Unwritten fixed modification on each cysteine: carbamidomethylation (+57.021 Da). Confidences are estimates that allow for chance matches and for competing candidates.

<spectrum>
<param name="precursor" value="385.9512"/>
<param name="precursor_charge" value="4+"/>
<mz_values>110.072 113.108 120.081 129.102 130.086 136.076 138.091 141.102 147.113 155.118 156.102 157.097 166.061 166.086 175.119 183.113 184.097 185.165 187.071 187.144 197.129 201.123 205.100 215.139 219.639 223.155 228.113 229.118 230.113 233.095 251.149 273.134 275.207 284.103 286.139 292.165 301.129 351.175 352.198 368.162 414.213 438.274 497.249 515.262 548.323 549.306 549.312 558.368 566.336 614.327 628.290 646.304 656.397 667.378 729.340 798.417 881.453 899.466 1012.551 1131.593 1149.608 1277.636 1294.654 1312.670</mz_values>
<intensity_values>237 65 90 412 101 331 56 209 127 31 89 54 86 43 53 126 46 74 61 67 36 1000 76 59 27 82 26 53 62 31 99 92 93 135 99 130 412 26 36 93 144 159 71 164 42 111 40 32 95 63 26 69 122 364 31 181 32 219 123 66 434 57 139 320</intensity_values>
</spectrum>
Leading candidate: DLYHITMTQYKK [very high, 99%]
Modifications: none; Calculated mass: 1539.7755 Da; Precursor error: +0.1 ppm; Backbone bonds with an ion: 9 of 11; Measured neutral mass: 1539.776 Da
Peak assignments:
- 110.07: H immonium
- 129.10: y1-H2O
- 130.09: y1-NH3
- 136.08: Y immonium
- 147.11: y1
- 187.14: int. IT-CO
- 197.13: int. IT-H2O
- 201.12: a2
- 205.10: int. TM-CO
- 215.14: int. IT
- 219.64: y3^2+
- 223.16: int. HI-CO
- 229.12: b2
- 230.11: int. TQ
- 233.10: int. TM
- 251.15: int. HI
- 273.13: int. YH-CO
- 275.21: y2
- 292.17: int. YK
- 301.13: int. YH
- 352.20: int. HIT
- 414.21: int. LYH
- 438.27: y3
- 515.26: int. YHIT
- 548.32: y4-H2O
- 549.31: y4-NH3
- 667.38: y5
- 798.42: y6
- 881.45: y7-H2O
- 899.47: y7
- 1012.55: y8
- 1131.59: y9-H2O
- 1149.61: y9
- 1294.65: y10-H2O
- 1312.67: y10

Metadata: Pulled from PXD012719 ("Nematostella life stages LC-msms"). Sample: Nematostella vectensis. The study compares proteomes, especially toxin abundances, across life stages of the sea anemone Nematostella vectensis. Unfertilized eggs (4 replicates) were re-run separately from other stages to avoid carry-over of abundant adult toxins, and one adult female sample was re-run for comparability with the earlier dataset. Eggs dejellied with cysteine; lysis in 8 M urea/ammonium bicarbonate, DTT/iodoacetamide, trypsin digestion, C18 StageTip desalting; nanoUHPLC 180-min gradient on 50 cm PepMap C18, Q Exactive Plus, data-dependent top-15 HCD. Protease: trypsin. Charge deconvolution was applied to those fragments whose charge was readable.